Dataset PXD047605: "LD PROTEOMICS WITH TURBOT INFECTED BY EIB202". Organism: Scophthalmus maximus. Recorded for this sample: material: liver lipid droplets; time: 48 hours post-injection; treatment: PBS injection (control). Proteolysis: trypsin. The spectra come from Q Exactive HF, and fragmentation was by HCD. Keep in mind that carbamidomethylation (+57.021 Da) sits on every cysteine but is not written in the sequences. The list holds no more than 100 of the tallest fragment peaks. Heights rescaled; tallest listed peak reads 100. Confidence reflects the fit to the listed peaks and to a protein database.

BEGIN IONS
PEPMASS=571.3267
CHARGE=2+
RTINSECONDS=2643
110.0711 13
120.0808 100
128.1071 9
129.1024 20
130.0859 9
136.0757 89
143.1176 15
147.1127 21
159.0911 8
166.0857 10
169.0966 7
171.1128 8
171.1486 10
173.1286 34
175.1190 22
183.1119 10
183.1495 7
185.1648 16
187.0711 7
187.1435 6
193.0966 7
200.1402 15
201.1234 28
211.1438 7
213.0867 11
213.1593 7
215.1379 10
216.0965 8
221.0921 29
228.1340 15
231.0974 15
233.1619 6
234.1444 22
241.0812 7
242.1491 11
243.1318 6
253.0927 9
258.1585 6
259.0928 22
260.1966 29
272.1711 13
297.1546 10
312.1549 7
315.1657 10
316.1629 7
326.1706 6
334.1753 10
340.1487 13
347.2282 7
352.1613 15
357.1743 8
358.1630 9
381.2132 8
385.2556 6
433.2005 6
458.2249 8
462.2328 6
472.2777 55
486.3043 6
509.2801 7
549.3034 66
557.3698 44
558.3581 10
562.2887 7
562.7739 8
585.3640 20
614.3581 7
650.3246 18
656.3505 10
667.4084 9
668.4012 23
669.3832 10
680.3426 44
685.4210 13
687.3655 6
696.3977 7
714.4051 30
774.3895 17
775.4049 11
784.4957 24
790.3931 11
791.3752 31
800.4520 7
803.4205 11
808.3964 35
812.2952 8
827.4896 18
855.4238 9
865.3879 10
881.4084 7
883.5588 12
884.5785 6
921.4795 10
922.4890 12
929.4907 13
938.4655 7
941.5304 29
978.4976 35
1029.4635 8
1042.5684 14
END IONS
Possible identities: {"VTNLEIPDLK": "very high, 99%"}
Formula: C51H88N12O17 | Calculated monoisotopic mass: 1140.6390 Da | Matched intensity: 23% | Measured neutral mass: 1140.639 Da | Order taken from the database: P7-D8
Peaks accounted for: 472.2777 y4 | 173.1286 a2 | 714.4051 y6 | 260.1966 y2 | 941.5304 y8 | 201.1234 b2 | 147.1127 y1 | 585.3640 y5 | 129.1024 y1-H2O | 827.4896 y7 | 1042.5684 y9 | 297.1546 b3-H2O | 183.1119 b2-H2O | 315.1657 b3 | 130.0859 y1-NH3 | 458.2249 internal-TNLE | 357.1743 internal-NLE | 696.3977 y6-H2O | 326.1706 internal-IPD
Probable second peptide in the scan: YGIQMPAFSK/2 at m/z 571.29, with 221.0921 b2 | 234.1444 y2 | 334.1753 b3 | 381.2132 y3 | 462.2328 b4 | 549.3034 y5 | 680.3426 y6